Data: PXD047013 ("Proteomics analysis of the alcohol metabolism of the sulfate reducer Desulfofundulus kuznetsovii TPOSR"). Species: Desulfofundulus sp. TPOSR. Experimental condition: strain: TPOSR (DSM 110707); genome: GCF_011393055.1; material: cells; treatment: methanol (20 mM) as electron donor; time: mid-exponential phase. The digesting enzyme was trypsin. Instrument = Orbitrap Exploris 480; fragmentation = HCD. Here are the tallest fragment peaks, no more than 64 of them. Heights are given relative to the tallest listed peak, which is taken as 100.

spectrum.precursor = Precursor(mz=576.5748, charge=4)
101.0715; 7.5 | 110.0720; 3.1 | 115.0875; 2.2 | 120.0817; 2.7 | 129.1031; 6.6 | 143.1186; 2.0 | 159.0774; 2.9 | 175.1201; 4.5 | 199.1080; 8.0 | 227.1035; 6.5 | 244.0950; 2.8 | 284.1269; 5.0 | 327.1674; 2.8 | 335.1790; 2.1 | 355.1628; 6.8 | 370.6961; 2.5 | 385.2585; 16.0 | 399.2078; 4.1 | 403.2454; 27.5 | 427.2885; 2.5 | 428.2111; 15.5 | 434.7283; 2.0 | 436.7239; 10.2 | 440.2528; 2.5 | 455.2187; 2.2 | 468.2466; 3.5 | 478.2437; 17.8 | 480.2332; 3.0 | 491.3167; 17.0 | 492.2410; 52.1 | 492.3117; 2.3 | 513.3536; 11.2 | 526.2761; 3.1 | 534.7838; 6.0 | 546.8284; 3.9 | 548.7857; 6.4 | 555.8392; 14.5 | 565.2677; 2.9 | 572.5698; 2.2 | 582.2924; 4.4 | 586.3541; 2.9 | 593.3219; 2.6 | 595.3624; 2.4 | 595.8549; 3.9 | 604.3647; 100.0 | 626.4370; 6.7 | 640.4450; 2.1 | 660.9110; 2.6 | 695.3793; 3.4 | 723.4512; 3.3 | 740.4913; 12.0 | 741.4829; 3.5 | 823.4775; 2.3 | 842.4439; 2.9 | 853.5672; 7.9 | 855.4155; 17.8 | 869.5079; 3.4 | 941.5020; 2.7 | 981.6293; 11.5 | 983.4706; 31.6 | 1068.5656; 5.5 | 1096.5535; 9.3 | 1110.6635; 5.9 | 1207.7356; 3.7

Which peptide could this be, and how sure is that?
DAHRIFDQIPEGALNIKPIR (99%)

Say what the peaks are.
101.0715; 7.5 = immonium Q | 110.0720; 3.1 = immonium H | 115.0875; 2.2 = none | 120.0817; 2.7 = immonium F | 129.1031; 6.6 = none | 143.1186; 2.0 = none | 159.0774; 2.9 = a2+ | 175.1201; 4.5 = y1+ | 199.1080; 8.0 = int PE-CO | 227.1035; 6.5 = int PE | 244.0950; 2.8 = int DQ | 284.1269; 5.0 = int PEG | 327.1674; 2.8 = none | 335.1790; 2.1 = none | 355.1628; 6.8 = int PEGA | 370.6961; 2.5 = b6++ | 385.2585; 16.0 = y3+ | 399.2078; 4.1 = none | 403.2454; 27.5 = y11+++ | 427.2885; 2.5 = y7++ | 428.2111; 15.5 = b7++ | 434.7283; 2.0 = none | 436.7239; 10.2 = none | 440.2528; 2.5 = none | 455.2187; 2.2 = none | 468.2466; 3.5 = int QIPE | 478.2437; 17.8 = none | 480.2332; 3.0 = b4+ | 491.3167; 17.0 = y9++ | 492.2410; 52.1 = b8++ | 492.3117; 2.3 = none | 513.3536; 11.2 = y4+ | 526.2761; 3.1 = none | 534.7838; 6.0 = none | 546.8284; 3.9 = y10-H2O++ | 548.7857; 6.4 = b9++ | 555.8392; 14.5 = y10++ | 565.2677; 2.9 = none | 572.5698; 2.2 = none | 582.2924; 4.4 = int PEGALN | 586.3541; 2.9 = none | 593.3219; 2.6 = b5+ | 595.3624; 2.4 = y11-H2O++ | 595.8549; 3.9 = y11-NH3++ | 604.3647; 100.0 = y11++ | 626.4370; 6.7 = y5+ | 640.4450; 2.1 = none | 660.9110; 2.6 = y12++ | 695.3793; 3.4 = none | 723.4512; 3.3 = y6-NH3+ | 740.4913; 12.0 = y6+ | 741.4829; 3.5 = none | 823.4775; 2.3 = none | 842.4439; 2.9 = none | 853.5672; 7.9 = y7+ | 855.4155; 17.8 = b7+ | 869.5079; 3.4 = none | 941.5020; 2.7 = none | 981.6293; 11.5 = y9+ | 983.4706; 31.6 = b8+ | 1068.5656; 5.5 = a9+ | 1096.5535; 9.3 = b9+ | 1110.6635; 5.9 = y10+ | 1207.7356; 3.7 = y11+

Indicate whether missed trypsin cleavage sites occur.
1, namely after R4.

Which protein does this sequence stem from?
sulfate adenylyltransferase (SAMN02745219_03055, A0A1M6L4S9, Desulfofundulus thermosubterraneus), residues 312 to 331.

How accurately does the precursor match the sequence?
Compared with the calculated m/z (576.5709), the error amounts to +6.7 ppm.

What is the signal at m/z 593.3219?
m/z: 593.3219 | Ion: b5+ | Description: the first 5 residues (DAHRI), charge 1+